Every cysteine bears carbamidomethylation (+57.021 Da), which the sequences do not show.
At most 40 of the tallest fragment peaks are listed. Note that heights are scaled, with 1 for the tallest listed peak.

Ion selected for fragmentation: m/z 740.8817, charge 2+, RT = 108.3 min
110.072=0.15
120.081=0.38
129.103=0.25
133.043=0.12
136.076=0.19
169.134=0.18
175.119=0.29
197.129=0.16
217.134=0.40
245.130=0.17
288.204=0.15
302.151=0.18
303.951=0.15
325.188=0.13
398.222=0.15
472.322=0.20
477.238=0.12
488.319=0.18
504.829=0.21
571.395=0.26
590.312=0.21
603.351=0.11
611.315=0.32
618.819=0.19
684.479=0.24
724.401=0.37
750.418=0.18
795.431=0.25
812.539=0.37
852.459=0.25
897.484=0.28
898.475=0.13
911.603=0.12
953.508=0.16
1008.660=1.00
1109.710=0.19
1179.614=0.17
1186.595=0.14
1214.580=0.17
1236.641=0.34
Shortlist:
1. PFGPGQFFDLSIR 0.99
PTMs: none; Monoisotopic mass: 1479.7510 Da; Bond coverage: 8 of 12; Precursor neutral mass: 1479.749 Da; Cleavage: one end was not made by the enzyme; Order not shown by the fragments: P1-F2, P4-Q6, L10-S11
Fragment annotation: y1 +R (175.119), y2 +I (288.204), y4 +LS (488.319), y5 +D (603.351), y6 +F (750.418), y7 +F (897.484), y10 +PGQ (1179.614), y10++ (590.312), y11 +G (1236.641), y11++ (618.819), b2 +PF (245.130), b3 +G (302.151), a2 (217.134), immonium F (120.081)

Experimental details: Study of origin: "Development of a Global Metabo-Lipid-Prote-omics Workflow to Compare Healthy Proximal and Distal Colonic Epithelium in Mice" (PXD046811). Sample source (organism): Mus musculus. The sample: genotype: wild type; health: healthy. Protease used: trypsin. Acquisition: HCD on Q Exactive HF-X.